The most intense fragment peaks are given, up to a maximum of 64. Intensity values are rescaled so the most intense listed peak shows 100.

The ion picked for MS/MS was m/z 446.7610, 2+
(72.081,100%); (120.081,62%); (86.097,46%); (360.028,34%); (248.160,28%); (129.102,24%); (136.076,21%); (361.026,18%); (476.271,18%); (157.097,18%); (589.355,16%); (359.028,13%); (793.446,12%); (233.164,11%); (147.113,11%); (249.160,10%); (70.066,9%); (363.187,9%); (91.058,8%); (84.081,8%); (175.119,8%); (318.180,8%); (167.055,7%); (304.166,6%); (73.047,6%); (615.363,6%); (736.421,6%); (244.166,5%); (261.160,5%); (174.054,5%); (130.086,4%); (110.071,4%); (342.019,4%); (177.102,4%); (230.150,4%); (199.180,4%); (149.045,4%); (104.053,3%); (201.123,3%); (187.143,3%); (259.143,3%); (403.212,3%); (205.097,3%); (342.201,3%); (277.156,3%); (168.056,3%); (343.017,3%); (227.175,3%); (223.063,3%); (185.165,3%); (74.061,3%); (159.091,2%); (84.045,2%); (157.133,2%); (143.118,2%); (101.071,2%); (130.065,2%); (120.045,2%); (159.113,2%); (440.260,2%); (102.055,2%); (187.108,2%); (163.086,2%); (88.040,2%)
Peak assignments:
- Imm-V, 72.081
- Imm-T, 74.061
- Imm-K-NH3, 84.081
- Imm-L/I, 86.097
- Imm-D, 88.040
- Imm-F, 120.081
- a(2), 129.102
- y(1)-NH3, 130.086
- y(1), 147.113
- b(2), 157.097
- int GF-CO, 177.102
- int LL-CO, 199.180
- int GF, 205.097
- int LL, 227.175
- y(2)-H2O, 230.150
- int FL-CO, 233.164
- y(2), 248.160
- int FL, 261.160
- b(3), 304.166
- int GFL, 318.180
- int LLD, 342.201
- y(3), 363.187
- y(4), 476.271
- y(5), 589.355
- y(6), 736.421
- y(7), 793.446
Ranked matches:
1. VGFLLDTK	very strong, 99%
Modified residues: none | Theoretical neutral mass: 891.5066 Da | Precursor mass error: +1.0 ppm | Cleavages seen: 7 of 7 | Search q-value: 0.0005 | Residues the ladder does not order: none

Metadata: Proteins were cut into peptides with trypsin.